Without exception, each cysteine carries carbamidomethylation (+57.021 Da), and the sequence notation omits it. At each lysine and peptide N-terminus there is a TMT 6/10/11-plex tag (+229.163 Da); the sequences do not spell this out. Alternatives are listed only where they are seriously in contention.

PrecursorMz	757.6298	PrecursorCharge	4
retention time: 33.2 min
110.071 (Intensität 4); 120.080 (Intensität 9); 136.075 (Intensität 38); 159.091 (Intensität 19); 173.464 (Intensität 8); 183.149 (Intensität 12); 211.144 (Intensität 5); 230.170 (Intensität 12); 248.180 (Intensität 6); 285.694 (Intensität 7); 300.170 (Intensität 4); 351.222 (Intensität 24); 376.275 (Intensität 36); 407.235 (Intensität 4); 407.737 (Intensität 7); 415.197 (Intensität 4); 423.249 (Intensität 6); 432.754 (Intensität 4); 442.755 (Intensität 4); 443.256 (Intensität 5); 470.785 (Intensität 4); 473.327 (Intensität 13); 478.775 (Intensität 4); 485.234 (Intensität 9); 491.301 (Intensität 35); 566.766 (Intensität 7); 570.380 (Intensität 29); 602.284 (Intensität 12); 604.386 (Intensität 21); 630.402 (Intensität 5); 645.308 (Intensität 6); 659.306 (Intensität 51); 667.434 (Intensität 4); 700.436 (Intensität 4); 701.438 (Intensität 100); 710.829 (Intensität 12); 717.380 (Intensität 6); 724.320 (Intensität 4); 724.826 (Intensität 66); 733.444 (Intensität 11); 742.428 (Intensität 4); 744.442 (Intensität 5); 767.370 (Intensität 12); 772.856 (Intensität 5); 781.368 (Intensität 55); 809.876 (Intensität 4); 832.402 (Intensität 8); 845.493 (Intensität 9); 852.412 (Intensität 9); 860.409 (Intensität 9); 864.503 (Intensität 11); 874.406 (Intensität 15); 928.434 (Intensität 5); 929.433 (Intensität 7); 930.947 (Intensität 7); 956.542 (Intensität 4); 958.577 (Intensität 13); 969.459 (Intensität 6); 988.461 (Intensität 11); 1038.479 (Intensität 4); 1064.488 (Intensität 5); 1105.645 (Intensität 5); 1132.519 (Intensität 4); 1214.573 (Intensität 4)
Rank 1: SVWDDHYANMLWLDSTYPIDK
Confidence: 0.99
Calculated mass: 3026.4890 Da | Error: +0.4 ppm | Explained intensity: 70% | Source protein: Glucanase (CTHT_0031000, G0S477) | Position in protein: 388-408 | Protein's organism: Chaetomium thermophilum | Measured neutral mass: 3026.490 Da | Peptide ends: one end was not made by the enzyme
Fragment ions: imm(H) at 110.071, imm(Y) at 136.075, imm(W) at 159.091, int. PI-CO at 183.149, int. PI at 211.144, whole tag at 230.170, int. LW at 300.170, y4++ at 351.222, y1+ at 376.275, int. WLD at 415.197, y5++ at 432.754, b6++ at 485.234, y2+ at 491.301, b7++ at 566.766, b8++ at 602.284, y3+ at 604.386, b9++ at 659.306, y4+ at 701.438, b4+ at 717.380, b10++ at 724.826, b11-NH3++ at 772.856, b11++ at 781.368, b5+ at 832.402, y5+ at 864.503, b12++ at 874.406, b13++ at 930.947, b6+ at 969.459, b14++ at 988.461, b7+ at 1132.519

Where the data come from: Species: Thermochaetoides thermophila. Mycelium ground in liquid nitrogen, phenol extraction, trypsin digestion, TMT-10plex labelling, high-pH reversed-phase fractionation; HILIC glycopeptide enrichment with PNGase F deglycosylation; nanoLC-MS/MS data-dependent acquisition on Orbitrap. Sample conditions: strain: CGMCC 3.17990; material: mycelium; medium: CCM medium; time: 3 days growth; temperature: 30, 50 and 55 °C mixed in one TMT set; fraction: 3. Digestion enzyme: trypsin. Mass spectrometer: Q Exactive Plus. Fragmentation method: HCD.